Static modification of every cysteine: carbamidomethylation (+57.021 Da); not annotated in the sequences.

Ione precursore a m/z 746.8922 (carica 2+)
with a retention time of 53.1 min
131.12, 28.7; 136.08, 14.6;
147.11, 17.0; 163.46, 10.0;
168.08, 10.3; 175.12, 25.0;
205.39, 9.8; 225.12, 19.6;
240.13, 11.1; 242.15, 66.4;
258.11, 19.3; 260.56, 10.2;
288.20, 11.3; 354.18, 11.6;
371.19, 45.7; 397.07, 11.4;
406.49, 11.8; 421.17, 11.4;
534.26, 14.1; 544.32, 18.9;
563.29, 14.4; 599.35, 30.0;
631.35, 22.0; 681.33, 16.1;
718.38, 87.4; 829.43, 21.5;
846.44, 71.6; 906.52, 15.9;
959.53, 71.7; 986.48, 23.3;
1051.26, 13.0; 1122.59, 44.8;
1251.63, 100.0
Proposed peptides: {"IQEYLQSSGLAQR": 0.99}
Chemical formula: C64H105N19O22
Mass error: +1.1 ppm
From protein: Huntingtin (HTT, P42858)
Taxon: Homo sapiens
Order not fixed by the main ion series: I1-Q2, G9-Q12
Fragment assignments:
136.08	imm. Y
175.12	y1
225.12	b2-NH3
242.15	b2
258.11	internal-QE
371.19	b3
421.17	internal-QEY
534.26	b4
544.32	y5
631.35	y6
718.38	y7
846.44	y8
959.53	y9
1122.59	y10
1251.63	y11

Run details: Sample source (organism): Homo sapiens. The sample: strain: OSU-CLL; material: cells; treatment: alkyne-tagged analog 19; time: 2 h; extract: click-chemistry biotin azide streptavidin pull-down, tryptic digest. The proteins had been digested by trypsin. The fragmentation method was HCD, and the measurements were made on Orbitrap Fusion Lumos.